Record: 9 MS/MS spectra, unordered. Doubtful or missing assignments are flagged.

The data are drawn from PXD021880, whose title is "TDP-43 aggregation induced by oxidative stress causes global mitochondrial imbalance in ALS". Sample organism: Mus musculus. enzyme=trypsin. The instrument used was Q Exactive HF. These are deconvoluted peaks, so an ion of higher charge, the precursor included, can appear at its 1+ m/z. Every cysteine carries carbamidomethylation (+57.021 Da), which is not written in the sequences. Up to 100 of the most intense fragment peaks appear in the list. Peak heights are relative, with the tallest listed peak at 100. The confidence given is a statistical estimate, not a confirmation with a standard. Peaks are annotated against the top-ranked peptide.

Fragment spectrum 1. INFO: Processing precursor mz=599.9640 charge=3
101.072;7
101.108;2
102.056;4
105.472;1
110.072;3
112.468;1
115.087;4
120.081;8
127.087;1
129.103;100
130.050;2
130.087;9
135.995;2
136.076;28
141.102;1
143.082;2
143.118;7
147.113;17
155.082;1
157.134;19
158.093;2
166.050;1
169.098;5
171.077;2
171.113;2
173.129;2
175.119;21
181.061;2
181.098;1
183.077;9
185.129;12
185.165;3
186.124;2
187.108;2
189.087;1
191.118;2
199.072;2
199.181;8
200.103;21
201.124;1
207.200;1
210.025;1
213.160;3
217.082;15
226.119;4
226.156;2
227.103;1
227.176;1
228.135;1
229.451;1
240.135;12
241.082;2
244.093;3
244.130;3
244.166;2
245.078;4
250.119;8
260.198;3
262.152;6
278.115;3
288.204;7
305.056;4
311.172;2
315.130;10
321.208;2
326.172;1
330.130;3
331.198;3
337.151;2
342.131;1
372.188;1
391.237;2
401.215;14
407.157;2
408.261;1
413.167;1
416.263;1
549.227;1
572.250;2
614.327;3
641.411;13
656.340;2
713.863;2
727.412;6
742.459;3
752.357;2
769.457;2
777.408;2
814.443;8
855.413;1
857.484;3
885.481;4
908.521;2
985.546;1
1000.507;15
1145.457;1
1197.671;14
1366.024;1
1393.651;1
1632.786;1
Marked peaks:
175.119,y1
288.204,y2
416.263,y3
641.411,y5
321.208,y5++
742.459,y6
857.484,y7
985.546,y8
656.340,y10++
777.408,y12++
245.078,b2
158.093,y1-NH3
217.082,a2
101.072,Imm-Q
101.108,Imm-K
102.056,Imm-E
136.076,Imm-Y
Proposed peptide: DEKNYYQDTPKQIR
Chance of being right: 99%
Elemental formula: C78H120N22O27
Source protein: Nucleolar protein 16 (Nop16, Q9CPT5)
Taxon: Mus musculus
Order taken from the database: D1-E2, K3-N4, P10-K11

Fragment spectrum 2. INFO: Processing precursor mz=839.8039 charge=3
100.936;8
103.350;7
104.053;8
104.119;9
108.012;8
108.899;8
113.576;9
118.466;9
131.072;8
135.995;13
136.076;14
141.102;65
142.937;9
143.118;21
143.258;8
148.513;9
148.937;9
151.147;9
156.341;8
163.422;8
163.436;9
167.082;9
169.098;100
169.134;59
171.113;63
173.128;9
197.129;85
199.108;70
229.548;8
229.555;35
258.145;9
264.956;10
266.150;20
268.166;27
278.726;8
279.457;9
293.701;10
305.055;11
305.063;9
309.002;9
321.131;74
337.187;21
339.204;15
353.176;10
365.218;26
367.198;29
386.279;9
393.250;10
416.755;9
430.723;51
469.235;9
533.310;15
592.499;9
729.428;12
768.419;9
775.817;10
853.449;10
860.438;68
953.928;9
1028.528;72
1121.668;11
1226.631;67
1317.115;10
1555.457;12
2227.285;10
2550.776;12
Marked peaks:
860.438,y8
430.723,y8++
1028.528,y10
1226.631,y12
171.113,b2
268.166,b3
339.204,b4
143.118,a2
266.150,int(PAP)
337.187,int(PAPA)
365.218,int(VPAP)
367.198,int(PTPA)
393.250,int(PVPV)
533.310,int(PAPAPV)
Proposed peptide: AVPAPAPVPVPVPVPTPAPPPHGEAR
Chance of being right: 60%

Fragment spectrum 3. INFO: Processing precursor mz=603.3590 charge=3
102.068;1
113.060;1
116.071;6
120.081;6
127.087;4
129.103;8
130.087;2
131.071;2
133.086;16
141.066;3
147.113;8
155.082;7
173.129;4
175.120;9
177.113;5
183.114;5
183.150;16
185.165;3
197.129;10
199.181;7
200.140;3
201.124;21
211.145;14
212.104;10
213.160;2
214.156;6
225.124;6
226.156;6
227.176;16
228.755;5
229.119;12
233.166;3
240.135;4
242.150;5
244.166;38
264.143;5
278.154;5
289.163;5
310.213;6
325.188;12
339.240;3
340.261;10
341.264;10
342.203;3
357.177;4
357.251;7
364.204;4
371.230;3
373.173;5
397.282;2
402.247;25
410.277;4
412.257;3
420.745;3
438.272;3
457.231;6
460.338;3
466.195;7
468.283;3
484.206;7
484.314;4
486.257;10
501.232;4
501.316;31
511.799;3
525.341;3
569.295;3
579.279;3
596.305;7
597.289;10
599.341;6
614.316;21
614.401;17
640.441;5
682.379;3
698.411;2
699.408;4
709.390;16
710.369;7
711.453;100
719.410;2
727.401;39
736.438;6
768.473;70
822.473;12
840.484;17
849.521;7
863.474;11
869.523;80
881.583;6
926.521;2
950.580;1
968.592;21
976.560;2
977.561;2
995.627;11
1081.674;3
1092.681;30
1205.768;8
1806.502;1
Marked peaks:
175.120,y1
289.163,y2
402.247,y3
501.316,y4
614.401,y5
711.453,y6
768.473,y7
869.523,y8
968.592,y9
1081.674,y10
242.150,b2
357.177,b3
501.232,b5
614.316,b6
727.401,b7
840.484,b8
950.580,y9-H2O
225.124,b2-NH3
484.206,b5-NH3
596.305,b6-H2O
597.289,b6-NH3
709.390,b7-H2O
710.369,b7-NH3
822.473,b8-H2O
214.156,a2
699.408,a7
127.087,int(GP-CO)
155.082,int(GP)
173.129,int(VT-CO)
183.114,int(VT-H2O)
183.150,int(PL-CO)
185.165,int(LV-CO)
199.181,int(LL-CO)
201.124,int(VT)
211.145,int(PL)
213.160,int(LV)
227.176,int(LL)
229.119,int(LD)
310.213,int(PLV)
340.261,int(LLL)
371.230,int(SGLL)
373.173,int(LDSG)
397.282,int(GLLL)
Proposed peptide: QLDSGLLLVTGPLVINR
Chance of being right: 99%
Elemental formula: C81H142N22O24
Source protein: Large ribosomal subunit protein eL6 (Rpl6, P47911)
Taxon: Mus musculus
Order taken from the database: Q1-L2, S4-G5

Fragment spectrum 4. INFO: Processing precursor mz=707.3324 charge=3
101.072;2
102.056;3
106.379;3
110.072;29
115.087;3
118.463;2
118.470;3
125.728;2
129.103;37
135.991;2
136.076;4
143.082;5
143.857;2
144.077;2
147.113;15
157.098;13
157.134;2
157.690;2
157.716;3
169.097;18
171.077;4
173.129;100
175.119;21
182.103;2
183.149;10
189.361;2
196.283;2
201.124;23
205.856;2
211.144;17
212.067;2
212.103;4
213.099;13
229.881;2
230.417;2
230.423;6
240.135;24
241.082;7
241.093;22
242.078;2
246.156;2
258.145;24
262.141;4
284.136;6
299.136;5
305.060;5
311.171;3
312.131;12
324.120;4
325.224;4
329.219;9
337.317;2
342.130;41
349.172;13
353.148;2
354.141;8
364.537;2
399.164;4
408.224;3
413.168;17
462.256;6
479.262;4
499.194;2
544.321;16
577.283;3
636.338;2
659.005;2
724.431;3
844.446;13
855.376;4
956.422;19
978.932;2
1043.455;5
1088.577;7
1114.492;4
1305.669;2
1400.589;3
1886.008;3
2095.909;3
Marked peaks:
175.119,y1
246.156,y2
544.321,y5
844.446,y7
636.338,y11++
201.124,b2
258.145,b3
240.135,b3-H2O
173.129,a2
101.072,Imm-Q
110.072,Imm-H
136.076,Imm-Y
Proposed peptide: SLGVDM(+15.99)DDKNNAHYAVQAR
Chance of being right: 90%
Elemental formula: C87H138N28O32S
Source protein: GTP-binding protein 4 (Gtpbp4, Q99ME9)
Taxon: Mus musculus
Order taken from the database: S1-L2, V4-D8, K9-A12, H13-Y14, A15-Q17

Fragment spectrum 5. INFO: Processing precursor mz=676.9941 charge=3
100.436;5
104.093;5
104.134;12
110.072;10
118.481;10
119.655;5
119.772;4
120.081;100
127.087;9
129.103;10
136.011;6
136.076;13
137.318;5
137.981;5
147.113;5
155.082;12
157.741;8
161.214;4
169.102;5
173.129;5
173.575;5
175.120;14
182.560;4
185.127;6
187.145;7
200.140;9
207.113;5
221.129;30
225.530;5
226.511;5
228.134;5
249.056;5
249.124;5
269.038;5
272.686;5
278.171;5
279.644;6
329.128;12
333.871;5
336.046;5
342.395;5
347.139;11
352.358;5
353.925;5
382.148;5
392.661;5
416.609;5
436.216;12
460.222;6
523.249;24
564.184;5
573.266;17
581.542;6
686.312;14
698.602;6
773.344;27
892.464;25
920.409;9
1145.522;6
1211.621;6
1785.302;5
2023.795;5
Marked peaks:
175.120,y1
436.216,y4
523.249,y5
686.312,y6
773.344,y7
920.409,y8
1145.522,y11
573.266,y11++
249.124,b2
221.129,a2
127.087,int(GP-CO)
155.082,int(GP)
460.222,int(PGAFS)
120.081,Imm-F
136.076,Imm-Y
Proposed peptide: TFGPPPSLSPGAFSYSSSSR
Chance of being right: 90%
Elemental formula: C91H133N23O30
Source protein: Peripherin (Prph, P15331)
Taxon: Mus musculus
Order taken from the database: T1-F2, G3-S9, P10-A12

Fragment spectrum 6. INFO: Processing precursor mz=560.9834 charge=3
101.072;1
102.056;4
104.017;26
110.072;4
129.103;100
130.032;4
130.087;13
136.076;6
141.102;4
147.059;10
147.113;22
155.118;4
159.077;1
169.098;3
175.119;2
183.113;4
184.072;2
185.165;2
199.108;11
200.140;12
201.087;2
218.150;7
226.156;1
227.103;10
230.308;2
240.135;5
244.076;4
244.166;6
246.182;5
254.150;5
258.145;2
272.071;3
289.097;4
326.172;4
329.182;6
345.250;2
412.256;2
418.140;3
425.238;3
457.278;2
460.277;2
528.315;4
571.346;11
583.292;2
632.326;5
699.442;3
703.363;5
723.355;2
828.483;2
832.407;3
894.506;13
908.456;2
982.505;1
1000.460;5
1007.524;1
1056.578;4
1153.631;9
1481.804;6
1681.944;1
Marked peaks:
147.113,y1
246.182,y2
345.250,y3
571.346,y5
699.442,y6
828.483,y7
1056.578,y9
1153.631,y10
1481.804,y13
200.140,b2
457.278,b4
528.315,b5
982.505,b9
129.103,y1-H2O
130.087,y1-NH3
183.113,b2-NH3
326.172,int(PEV)
329.182,int(KEA)
425.238,int(PEVV)
583.292,int(PPMEK)
102.056,Imm-E
Proposed peptide: AKKEAPPMEKPEVVK
Chance of being right: 99%
Elemental formula: C75H129N19O22S
Source protein: Small ribosomal subunit protein uS19 (Rps15, P62843)
Taxon: Mus musculus
Order taken from the database: A1-K2, K3-E4, P7-M8, P11-E12

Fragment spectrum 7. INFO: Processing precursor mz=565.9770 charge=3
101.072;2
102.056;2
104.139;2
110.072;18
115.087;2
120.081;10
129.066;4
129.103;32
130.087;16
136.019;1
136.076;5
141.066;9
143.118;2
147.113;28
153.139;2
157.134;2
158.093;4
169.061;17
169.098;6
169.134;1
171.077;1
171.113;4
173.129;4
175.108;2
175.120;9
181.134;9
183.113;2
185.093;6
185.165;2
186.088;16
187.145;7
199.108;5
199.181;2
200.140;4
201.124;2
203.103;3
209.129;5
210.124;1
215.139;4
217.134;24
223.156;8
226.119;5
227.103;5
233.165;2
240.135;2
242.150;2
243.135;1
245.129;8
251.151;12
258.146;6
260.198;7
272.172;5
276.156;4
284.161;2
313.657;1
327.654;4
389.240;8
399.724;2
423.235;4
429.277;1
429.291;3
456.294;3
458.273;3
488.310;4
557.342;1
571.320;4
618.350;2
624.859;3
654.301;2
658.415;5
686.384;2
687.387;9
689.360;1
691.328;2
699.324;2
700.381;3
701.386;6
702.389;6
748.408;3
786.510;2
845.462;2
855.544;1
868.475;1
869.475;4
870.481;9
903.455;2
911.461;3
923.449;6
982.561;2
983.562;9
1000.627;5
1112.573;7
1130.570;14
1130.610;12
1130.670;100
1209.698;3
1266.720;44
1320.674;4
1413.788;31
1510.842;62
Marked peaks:
147.113,y1
276.156,y2
389.240,y3
488.310,y4
658.415,y6
786.510,y7
429.277,y8++
1209.698,y12
1266.720,y13
1413.788,y14
1510.842,y15
186.088,b2
129.103,y1-H2O
130.087,y1-NH3
258.146,y2-H2O
624.859,y13-H2O++
169.061,b2-NH3
158.093,a2
102.056,Imm-E
110.072,Imm-H
120.081,Imm-F
Proposed peptide: ANPFGGASHAKGIVLEK
Chance of being right: 99%
Elemental formula: C76H122N22O22
Source protein: Small ribosomal subunit protein uS12 (Rps23, P62267)
Taxon: Mus musculus
Order taken from the database: A1-N2, G6-H9, G12-I13

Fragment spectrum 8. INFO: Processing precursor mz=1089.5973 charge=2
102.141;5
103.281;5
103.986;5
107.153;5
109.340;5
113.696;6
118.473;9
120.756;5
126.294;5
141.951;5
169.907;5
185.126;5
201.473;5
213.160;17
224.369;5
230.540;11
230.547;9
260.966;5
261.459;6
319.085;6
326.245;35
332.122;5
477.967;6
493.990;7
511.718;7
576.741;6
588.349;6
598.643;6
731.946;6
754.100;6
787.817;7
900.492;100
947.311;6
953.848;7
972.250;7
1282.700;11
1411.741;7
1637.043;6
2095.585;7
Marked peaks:
588.349,y5
900.492,y9
213.160,b2
326.245,b3
Proposed peptide: LVILGSGQEGPQVGPSAAQTLR
Chance of being right: 60%

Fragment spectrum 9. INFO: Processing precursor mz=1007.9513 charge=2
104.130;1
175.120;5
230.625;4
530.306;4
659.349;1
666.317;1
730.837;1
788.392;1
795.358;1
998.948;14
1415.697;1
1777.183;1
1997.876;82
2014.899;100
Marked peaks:
175.120,y1
530.306,y4
659.349,y5
788.392,y6
666.317,y10++
730.837,y11++
795.358,y12++
998.948,precursor-H2O++
2014.899,precursor
Proposed peptide: QAPEEEEEREEEQLNR
Chance of being right: 90%
Elemental formula: C80H127N25O36
Source protein: pre-rRNA 2'-O-ribose RNA methyltransferase FTSJ3 (Ftsj3, Q9DBE9)
Taxon: Mus musculus
Order taken from the database: Q1-E4, E7-E10, Q13-N15